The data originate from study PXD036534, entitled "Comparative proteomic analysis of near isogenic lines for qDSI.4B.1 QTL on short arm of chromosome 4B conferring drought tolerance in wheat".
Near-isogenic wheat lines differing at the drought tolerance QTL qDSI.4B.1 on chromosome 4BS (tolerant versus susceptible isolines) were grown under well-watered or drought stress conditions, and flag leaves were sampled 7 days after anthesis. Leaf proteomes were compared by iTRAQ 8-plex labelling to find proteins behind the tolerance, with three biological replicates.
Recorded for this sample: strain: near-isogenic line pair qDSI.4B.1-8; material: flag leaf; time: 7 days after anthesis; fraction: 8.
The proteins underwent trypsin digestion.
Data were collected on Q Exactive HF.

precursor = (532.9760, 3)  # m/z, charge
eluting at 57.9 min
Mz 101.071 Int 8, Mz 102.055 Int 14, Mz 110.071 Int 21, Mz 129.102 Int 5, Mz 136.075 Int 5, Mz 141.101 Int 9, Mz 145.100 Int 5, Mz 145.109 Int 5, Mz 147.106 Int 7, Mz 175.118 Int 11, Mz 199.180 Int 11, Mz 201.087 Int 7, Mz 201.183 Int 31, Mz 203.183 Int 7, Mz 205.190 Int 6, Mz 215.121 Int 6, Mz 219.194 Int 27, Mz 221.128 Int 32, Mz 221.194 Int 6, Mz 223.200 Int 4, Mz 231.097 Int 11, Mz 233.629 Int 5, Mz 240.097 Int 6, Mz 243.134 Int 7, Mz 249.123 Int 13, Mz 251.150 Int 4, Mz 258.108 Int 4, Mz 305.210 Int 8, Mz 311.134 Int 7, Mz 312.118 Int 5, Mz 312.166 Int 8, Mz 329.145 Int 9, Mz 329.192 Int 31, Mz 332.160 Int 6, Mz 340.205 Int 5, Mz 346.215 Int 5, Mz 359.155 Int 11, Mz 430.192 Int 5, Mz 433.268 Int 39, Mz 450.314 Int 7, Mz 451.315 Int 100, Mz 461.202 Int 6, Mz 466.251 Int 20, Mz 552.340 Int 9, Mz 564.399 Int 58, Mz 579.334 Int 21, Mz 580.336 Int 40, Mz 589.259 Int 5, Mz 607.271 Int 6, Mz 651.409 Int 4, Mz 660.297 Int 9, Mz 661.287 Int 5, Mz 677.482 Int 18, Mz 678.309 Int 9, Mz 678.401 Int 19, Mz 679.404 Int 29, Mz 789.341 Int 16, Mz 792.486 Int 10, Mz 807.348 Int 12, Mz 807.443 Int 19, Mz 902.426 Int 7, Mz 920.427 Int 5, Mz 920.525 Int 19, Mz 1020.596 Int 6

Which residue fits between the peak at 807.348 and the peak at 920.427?
Observed difference: 113.079. Matching residue: leucine or isoleucine (L/I). Residue mass: 113.084.

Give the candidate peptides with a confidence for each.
{"TFTEQAEILLK[iTRAQ8plex]": "confident, 99%"}

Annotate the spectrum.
{"y1": 451.315, "y2": 564.399, "y3": 677.482, "b2": 249.123, "b5": 607.271, "b6": 678.309, "b7": 807.348, "b8": 920.427, "b3-H2O": 332.160, "b4-H2O": 461.202, "b5-H2O": 589.259, "b6-H2O": 660.297, "b6-NH3": 661.287, "b7-H2O": 789.341, "b8-H2O": 902.426, "a2": 221.128, "int. EQA-H2O": 311.134, "int. EQA": 329.145, "int. TEQ": 359.155, "int. TEQA": 430.192, "immonium Q": 101.071, "immonium E": 102.055, "cleaved tag": 305.210}

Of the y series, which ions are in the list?
y1, y2 and y3.

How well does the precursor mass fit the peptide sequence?
Calculated m/z: 532.9765; error: -1.0 ppm.